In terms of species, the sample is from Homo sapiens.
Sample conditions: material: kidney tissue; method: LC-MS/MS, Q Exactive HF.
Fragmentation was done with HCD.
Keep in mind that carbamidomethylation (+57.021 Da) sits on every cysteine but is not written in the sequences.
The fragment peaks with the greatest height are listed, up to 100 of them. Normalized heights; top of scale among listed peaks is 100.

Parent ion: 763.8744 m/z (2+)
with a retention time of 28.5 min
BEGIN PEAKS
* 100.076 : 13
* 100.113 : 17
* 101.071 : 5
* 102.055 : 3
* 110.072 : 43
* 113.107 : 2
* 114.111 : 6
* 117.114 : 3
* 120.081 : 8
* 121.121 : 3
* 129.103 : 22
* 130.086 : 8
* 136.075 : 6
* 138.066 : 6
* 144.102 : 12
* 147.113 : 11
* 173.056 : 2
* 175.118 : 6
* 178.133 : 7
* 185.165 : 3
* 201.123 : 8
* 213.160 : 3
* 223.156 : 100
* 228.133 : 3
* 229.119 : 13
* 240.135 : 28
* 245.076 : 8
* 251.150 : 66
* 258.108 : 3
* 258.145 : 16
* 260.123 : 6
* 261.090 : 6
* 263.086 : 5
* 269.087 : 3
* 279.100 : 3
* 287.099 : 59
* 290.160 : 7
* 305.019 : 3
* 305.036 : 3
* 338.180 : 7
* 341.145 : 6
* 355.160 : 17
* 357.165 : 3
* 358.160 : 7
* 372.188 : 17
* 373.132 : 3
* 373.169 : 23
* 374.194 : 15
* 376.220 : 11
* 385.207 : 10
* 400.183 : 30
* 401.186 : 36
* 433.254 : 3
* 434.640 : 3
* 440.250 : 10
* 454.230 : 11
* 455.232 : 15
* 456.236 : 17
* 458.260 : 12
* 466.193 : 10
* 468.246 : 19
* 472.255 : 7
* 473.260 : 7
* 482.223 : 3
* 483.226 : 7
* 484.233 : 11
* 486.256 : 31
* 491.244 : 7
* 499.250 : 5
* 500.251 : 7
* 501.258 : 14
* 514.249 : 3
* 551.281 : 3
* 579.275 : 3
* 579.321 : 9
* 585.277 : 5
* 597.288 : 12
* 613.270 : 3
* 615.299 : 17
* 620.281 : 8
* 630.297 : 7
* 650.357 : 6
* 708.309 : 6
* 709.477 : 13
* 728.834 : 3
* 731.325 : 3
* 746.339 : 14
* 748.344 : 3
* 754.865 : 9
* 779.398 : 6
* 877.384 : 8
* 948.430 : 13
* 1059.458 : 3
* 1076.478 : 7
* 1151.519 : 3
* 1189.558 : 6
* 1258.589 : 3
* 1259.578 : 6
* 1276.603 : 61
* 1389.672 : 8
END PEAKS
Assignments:
223.156	a2
251.150	b2
1276.603	y11
110.072	H immonium
129.103	y1-H2O
258.145	y2-NH3
948.430	y8
454.230	b8++
376.220	y3
147.113	y1
466.193	y8-NH3++
579.321	b5
754.865	precursor-H2O++
620.281	y5
130.086	y1-NH3
1389.672	y12
877.384	y7
491.244	y4
1076.478	y9
338.180	b3
630.297	y11-NH3++
650.357	b6
1259.578	y11-NH3
779.398	b7
1189.558	y10
101.071	Q immonium
1151.519	b10
1258.589	y11-H2O
1059.458	y9-NH3
748.344	y6
102.055	E immonium
433.254	b4-H2O
731.325	y6-NH3
373.132	QED internal
Sequence: HISLQAEQEDTQK
Est. probability: 99%
Modified residues: none; Explained intensity: 43%; Protein: Nesprin-2 (SYNE2, Q8WXH0); Protein's organism: Homo sapiens; Order not fixed by the main ion series: T11-Q12